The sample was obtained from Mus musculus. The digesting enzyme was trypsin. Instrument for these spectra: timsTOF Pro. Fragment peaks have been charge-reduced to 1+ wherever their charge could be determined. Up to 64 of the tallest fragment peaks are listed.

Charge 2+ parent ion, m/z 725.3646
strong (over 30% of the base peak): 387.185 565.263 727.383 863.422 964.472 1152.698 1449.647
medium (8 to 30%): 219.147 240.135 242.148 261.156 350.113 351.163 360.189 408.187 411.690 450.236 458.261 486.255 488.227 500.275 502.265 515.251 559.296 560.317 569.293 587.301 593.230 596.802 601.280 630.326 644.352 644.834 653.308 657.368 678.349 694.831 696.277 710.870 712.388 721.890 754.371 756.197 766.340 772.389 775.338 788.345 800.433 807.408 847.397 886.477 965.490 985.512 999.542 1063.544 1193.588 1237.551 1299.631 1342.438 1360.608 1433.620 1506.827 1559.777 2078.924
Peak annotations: 240.135 -> b3-H2O; 387.185 -> b4; 458.261 -> a5; 486.255 -> b5; 565.263 -> y5; 569.293 -> b6-H2O; 587.301 -> b6; 596.802 -> y11++; 644.834 -> y12-NH3++; 678.349 -> y6; 754.371 -> b8-H2O; 772.389 -> b8; 863.422 -> y8; 964.472 -> y9; 999.542 -> y10-CH4SO; 1063.544 -> y10
Peptide: GSLEVTGQLGDVM(+15.99)K (confidence 90%)
Calculated monoisotopic mass: 1448.7181 Da
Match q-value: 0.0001
Specificity: one end was not made by the enzyme
Residues whose order the peaks leave open: G1-L3, G7-Q8, G10-K14